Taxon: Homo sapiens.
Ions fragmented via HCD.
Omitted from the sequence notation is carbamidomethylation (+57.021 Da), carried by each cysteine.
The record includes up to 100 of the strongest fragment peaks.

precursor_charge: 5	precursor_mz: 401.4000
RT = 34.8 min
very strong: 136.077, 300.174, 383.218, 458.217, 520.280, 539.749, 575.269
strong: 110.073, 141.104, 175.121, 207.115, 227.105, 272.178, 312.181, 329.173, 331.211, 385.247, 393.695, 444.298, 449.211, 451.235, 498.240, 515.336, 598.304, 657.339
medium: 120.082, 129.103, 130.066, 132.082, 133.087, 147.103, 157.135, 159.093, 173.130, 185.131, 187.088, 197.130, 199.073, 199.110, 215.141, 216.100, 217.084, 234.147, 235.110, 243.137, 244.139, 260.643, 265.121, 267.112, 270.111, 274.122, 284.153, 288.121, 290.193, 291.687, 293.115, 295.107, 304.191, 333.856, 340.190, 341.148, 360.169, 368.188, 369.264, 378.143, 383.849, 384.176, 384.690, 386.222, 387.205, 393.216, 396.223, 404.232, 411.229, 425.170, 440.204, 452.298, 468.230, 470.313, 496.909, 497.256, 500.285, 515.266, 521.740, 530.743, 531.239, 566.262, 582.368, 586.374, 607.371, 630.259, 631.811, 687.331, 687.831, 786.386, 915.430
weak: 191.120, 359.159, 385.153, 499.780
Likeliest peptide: IWSQPELAYEEHHAHR (confidence 99%)
Elemental formula: C90H127N27O26 | Theoretical neutral mass: 2001.9446 Da | Precursor mass error: +9.5 ppm | Backbone bonds with an ion: 13 of 15 | Source protein: Xaa-Arg dipeptidase (PM20D2, Q8IYS1) | Residues: 45-60 | Organism: Homo sapiens | Observed mass: 2001.964 Da
Fragment ions: y1 = 175.121, y2 = 312.181, y3 = 383.218, y4 = 520.280, y4^2 = 260.643, y5 = 657.339, y5^2 = 329.173, y6 = 786.386, y6^2 = 393.695, y7 = 915.430, y7^2 = 458.217, y8^2 = 539.749, y8^3 = 360.169, y9^2 = 575.269, y9^3 = 383.849, y10^2 = 631.811, y12^3 = 496.909, b2 = 300.174, b3 = 387.205, b4 = 515.266, y6-H2O^2 = 384.690, y7-H2O^2 = 449.211, y8-H2O^2 = 530.743, y8-NH3^2 = 531.239, y9-H2O^2 = 566.262, y11-H2O^2 = 687.331, b4-H2O = 497.256, b4-NH3 = 498.240, a2 = 272.178, internal LA-CO = 157.135, internal LA = 185.131, internal PE-CO = 199.110, internal AY-CO = 207.115, internal EL-CO = 215.141, internal SQ = 216.100, internal PE = 227.105, internal AY = 235.110, internal EL = 243.137, internal YE-CO = 265.121, internal EH = 267.112, internal WS = 274.122, internal YE = 293.115, internal PEL = 340.190, internal PELA = 411.229, H immonium = 110.073, Y immonium = 136.077, W immonium = 159.093